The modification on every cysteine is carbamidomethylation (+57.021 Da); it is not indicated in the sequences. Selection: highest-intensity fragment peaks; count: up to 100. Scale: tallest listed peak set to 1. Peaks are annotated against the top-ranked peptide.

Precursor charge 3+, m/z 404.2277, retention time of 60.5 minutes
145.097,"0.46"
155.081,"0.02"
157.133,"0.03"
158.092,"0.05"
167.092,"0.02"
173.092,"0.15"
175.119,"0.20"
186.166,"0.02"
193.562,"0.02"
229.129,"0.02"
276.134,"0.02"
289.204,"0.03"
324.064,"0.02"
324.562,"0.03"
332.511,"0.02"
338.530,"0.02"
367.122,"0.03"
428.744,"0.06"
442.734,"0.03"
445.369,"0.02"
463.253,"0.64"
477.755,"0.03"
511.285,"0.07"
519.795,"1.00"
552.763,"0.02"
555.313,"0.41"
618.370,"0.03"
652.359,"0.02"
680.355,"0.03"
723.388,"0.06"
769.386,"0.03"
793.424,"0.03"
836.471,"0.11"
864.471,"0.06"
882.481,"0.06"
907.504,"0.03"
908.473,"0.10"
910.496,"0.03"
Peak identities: 173.092 [b2], 155.081 [b2-H2O], 907.504 [b10-H2O], 145.097 [a2]
Assignment: TAVPEGSLIGIPG
Probability correct: 0.55

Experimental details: Origin (species): Arabidopsis thaliana. The study determines the structure and flexibility of the plant TPLATE endocytic complex by integrative structural approaches including crosslinking mass spectrometry. Enzyme used for proteolysis: trypsin.